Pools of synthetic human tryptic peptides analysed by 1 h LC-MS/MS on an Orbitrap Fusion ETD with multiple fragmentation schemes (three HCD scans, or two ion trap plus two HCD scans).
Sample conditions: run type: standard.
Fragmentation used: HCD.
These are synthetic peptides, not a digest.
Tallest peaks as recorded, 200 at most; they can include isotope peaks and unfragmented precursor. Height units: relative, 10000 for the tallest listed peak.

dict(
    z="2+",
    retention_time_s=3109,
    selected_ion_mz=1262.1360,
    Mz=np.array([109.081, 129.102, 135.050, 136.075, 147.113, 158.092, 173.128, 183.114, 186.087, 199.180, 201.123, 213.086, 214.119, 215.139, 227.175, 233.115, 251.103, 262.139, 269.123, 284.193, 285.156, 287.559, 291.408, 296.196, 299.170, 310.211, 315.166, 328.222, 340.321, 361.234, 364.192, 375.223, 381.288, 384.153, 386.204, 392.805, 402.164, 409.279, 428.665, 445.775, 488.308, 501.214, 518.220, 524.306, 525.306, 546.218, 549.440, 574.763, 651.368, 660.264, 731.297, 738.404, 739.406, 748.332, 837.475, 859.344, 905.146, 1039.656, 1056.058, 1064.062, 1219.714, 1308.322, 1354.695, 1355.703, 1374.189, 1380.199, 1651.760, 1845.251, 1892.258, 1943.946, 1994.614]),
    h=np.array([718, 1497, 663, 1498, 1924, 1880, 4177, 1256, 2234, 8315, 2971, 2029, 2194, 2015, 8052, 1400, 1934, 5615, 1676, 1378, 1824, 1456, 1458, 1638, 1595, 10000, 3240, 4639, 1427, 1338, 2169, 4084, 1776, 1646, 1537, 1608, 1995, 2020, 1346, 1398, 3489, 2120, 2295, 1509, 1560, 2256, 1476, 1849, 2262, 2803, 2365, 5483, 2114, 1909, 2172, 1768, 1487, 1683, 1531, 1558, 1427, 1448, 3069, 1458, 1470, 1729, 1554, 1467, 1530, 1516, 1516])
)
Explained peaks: 129.102 y1-H2O, 136.075 Y immonium, 147.113 y1, 158.092 NA-CO internal, 173.128 TV-CO internal, 183.114 TV-H2O internal, 186.087 NA internal, 199.180 a2, 201.123 TV internal, 213.086 DP internal, 214.119 VN internal, 215.139 LT internal, 227.175 b2, 251.103 SY internal, 262.139 y2, 285.156 VNA internal, 299.170 AQV internal, 310.211 b3-H2O, 315.166 TVN internal, 328.222 b3, 375.223 y3, 386.204 TVNA internal, 402.164 NATD internal, 409.279 b4-H2O, 488.308 y4, 524.306 b5-NH3, 546.218 PDEGF internal, 651.368 y5, 660.264 PDEGFN internal, 738.404 y6, 739.406 y6 M+1, 837.475 y7, 1354.695 y12, 1355.703 y12 M+1
Best candidate: LLTVNATDPDEGFNAQVSYILDK (90%)
PTMs: none | Elemental formula: C112H175N27O39 | Calculated monoisotopic mass: 2522.2540 Da | Precursor mass error: +1.3 ppm | Matched intensity: 64% | Precursor neutral mass: 2522.257 Da